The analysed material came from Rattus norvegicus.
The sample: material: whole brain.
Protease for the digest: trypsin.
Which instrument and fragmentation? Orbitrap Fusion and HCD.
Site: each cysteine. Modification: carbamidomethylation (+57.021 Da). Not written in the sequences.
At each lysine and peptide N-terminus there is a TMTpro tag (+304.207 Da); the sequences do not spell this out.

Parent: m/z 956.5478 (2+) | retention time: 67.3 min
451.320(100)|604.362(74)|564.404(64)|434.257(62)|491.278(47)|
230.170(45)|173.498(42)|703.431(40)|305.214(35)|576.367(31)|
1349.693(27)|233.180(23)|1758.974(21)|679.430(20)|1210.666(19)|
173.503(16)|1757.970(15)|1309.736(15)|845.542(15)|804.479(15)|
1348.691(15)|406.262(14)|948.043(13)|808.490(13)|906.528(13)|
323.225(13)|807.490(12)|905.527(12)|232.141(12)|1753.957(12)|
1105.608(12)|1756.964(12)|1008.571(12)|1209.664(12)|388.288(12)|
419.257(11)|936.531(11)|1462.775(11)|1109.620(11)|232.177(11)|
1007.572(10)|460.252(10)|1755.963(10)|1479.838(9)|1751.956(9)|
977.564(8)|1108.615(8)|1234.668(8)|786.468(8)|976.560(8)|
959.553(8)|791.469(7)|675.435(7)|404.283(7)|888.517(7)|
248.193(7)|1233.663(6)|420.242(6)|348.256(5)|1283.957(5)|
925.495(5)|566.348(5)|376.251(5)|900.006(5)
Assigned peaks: 305.214: tag ion | 406.262: a1 | 434.257: b1 | 451.320: y1 | 491.278: b2 | 564.404: y2 | 576.367: a3 | 604.362: b3 | 675.435: a4 | 679.430: y3 | 703.431: b4 | 786.468: b5-H2O | 804.479: b5 | 807.490: y4 | 905.527: b6 | 906.528: b6 iso1 | 936.531: y5 | 976.560: b7 | 977.564: b7 iso1 | 1007.572: y6 | 1008.571: y6 iso1 | 1105.608: b8 | 1108.615: y7 | 1109.620: y7 iso1 | 1209.664: y8 | 1233.663: b9 | 1234.668: b9 iso1 | 1348.691: b10
Proposed peptide: EGIVTTAEQDIK, probability 99%
PTMs: only the fixed ones
Theoretical neutral mass: 1911.0810 Da
Precursor error: +0.0 ppm
From protein: Heat shock protein 75 kDa, mitochondrial (Trap1, Q5XHZ0)
Neutral mass: 1911.081 Da